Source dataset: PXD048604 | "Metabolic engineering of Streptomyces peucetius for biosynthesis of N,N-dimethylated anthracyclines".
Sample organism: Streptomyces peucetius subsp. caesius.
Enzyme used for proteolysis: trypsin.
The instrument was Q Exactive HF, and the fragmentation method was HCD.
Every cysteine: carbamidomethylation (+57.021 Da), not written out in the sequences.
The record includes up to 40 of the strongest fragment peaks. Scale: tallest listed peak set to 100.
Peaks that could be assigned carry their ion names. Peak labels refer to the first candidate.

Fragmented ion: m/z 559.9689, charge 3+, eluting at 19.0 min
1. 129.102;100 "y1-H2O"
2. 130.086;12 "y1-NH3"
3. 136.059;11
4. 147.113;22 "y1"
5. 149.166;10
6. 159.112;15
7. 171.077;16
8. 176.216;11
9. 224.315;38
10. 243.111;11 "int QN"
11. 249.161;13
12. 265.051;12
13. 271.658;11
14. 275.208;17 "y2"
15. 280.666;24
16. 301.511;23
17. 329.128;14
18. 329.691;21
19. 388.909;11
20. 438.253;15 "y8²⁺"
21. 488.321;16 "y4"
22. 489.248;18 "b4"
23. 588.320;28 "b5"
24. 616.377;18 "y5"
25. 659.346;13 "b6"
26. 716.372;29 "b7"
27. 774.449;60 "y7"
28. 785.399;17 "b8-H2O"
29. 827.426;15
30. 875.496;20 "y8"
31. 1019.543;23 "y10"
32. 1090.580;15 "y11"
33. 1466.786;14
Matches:
#1 KLCSVAGSTSAQNVKK: confident, 99%
Modifications: only the fixed ones
Molecular formula: C69H124N22O24S
Theoretical neutral mass: 1676.8880 Da
Matched intensity: 63%
Cleavages seen: 10 of 15
Observed mass: 1676.885 Da
Residues whose order the peaks leave open: K1-S4, S10-A11, N13-V14